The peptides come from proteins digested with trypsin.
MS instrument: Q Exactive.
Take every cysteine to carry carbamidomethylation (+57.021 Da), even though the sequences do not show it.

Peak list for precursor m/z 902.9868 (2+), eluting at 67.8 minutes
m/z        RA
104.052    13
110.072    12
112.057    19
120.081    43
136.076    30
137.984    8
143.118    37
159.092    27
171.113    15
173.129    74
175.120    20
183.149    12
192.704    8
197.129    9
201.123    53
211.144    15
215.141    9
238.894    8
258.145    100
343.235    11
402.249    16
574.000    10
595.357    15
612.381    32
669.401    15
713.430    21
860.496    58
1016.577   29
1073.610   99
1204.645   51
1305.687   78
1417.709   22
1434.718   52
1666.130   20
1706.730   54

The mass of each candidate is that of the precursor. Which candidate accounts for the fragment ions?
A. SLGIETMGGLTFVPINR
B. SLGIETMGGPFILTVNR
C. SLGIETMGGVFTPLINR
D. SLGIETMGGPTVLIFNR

C; SLGIETMGGVFTPLINR. In terms of matched b and y ions, the counts are 9 for A, 8 for B, 12 for C and 8 for D.

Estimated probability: 0.99
Interpreted peaks:
258.145	b(3)
1073.610	y(10)
1305.687	y(12)
173.129	a(2)
860.496	y(7)
201.123	b(2)
1434.718	y(13)
1204.645	y(11)
120.081	imm. F
143.118	internal LG-CO
612.381	y(5)
1016.577	y(9)
1417.709	y(13)-NH3
713.430	y(6)
175.120	y(1)
402.249	y(3)
171.113	internal LG
595.357	y(5)-NH3
211.144	internal PL
104.052	imm. M
183.149	internal PL-CO